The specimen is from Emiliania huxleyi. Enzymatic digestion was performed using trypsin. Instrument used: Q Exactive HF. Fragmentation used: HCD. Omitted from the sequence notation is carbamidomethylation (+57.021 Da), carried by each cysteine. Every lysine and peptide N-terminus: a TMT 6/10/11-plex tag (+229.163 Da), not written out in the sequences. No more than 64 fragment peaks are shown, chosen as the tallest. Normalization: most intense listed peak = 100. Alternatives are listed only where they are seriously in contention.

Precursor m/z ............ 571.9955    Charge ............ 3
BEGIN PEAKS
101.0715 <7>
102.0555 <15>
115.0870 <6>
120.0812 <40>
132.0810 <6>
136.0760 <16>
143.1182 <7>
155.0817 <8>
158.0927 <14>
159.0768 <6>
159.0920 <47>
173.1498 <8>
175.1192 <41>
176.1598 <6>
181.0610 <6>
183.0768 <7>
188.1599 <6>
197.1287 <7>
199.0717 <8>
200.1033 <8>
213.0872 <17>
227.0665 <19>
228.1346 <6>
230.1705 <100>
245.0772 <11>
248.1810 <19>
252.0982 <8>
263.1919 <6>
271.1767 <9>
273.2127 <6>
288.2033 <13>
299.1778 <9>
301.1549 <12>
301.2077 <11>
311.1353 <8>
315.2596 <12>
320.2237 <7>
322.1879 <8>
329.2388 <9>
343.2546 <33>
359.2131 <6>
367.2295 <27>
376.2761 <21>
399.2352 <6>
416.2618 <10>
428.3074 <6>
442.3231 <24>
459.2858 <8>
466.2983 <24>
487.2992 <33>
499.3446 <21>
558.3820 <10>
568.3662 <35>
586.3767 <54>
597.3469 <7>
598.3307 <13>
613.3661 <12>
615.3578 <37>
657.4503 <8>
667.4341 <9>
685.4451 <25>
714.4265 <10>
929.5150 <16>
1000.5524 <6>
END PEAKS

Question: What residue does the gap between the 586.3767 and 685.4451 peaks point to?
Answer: With a residue mass of 99.0684, valine (V) matches the gap of 99.0684.

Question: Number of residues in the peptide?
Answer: Residue count: 14.

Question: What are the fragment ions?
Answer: 175.1192 (y1+), 288.2033 (y2+), 416.2618 (y3+), 487.2992 (y4+), 615.3578 (y5+), 714.4265 (y6+), 343.2546 (b1+), 442.3231 (b2+), 499.3446 (b3+), 586.3767 (b4+), 685.4451 (b5+), 929.5150 (b7+), 1000.5524 (b8+), 158.0927 (y1-NH3+), 271.1767 (y2-NH3+), 399.2352 (y3-NH3+), 598.3307 (y5-NH3+), 568.3662 (b4-H2O+), 667.4341 (b5-H2O+), 315.2596 (a1+), 558.3820 (a4+), 657.4503 (a5+), 200.1033 (int. QA), 227.0665 (int. ED-H2O), 228.1346 (int. VQ), 245.0772 (int. ED), 101.0715 (immonium Q), 102.0555 (immonium E), 230.1705 (tag ion)

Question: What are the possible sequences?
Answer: LVGSVEDAVQAQLR, probability 0.99

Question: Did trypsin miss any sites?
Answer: No, none.

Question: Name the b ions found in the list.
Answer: b1, b2, b3, b4, b5, b7 and b8.

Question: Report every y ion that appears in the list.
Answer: y1, y2, y3, y4, y5 and y6.